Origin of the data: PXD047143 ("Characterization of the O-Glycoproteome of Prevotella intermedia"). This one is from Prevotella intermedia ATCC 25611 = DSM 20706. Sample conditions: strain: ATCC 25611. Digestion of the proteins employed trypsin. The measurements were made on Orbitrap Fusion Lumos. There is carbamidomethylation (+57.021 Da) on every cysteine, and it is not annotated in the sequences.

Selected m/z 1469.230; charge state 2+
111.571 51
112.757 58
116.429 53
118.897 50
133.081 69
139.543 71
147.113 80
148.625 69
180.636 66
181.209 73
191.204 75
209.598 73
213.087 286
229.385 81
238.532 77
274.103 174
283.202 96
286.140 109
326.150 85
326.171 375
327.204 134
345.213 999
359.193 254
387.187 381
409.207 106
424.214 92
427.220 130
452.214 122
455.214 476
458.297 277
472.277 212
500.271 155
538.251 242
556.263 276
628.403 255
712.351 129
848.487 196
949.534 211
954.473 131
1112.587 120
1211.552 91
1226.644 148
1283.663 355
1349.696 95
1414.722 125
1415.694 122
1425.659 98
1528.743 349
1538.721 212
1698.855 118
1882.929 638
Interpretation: ITDGLPDLETPSGINMGGGYTGYGILPTK
ID confidence: 99%
Next best: none close
Mods: none | Elemental formula: C130H205N31O44S | Cleavages seen: 15 of 28 | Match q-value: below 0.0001 | Protein's organism: Prevotella intermedia | Residues the ladder does not order: I1-G4, P6-D7, L8-E9, P11-S12, G13-I14, N15-M16, G18-Y20, G22-Y23, G24-I25, P27-T28
Peak annotations:
111.571 51 ?
112.757 58 ?
116.429 53 ?
118.897 50 ?
133.081 69 ?
139.543 71 ?
147.113 80 y1+
148.625 69 ?
180.636 66 ?
181.209 73 ?
191.204 75 ?
209.598 73 ?
213.087 286 internal PD
229.385 81 ?
238.532 77 ?
274.103 174 internal TDG
283.202 96 ?
286.140 109 internal DGL
326.150 85 ?
326.171 375 internal LPD
327.204 134 y3-H2O+
345.213 999 y3+
359.193 254 a4+
387.187 381 b4+
409.207 106 ?
424.214 92 ?
427.220 130 ?
452.214 122 ?
455.214 476 internal PDLE
458.297 277 y4+
472.277 212 a5+
500.271 155 b5+
538.251 242 ?
556.263 276 internal PDLET
628.403 255 y6+
712.351 129 b7+
848.487 196 y8+
949.534 211 y9+
954.473 131 b9+
1112.587 120 ?
1211.552 91 ?
1226.644 148 y12+
1283.663 355 y13+
1349.696 95 ?
1414.722 125 ?
1415.694 122 ?
1425.659 98 ?
1528.743 349 y15+
1538.721 212 ?
1698.855 118 y17+
1882.929 638 y19+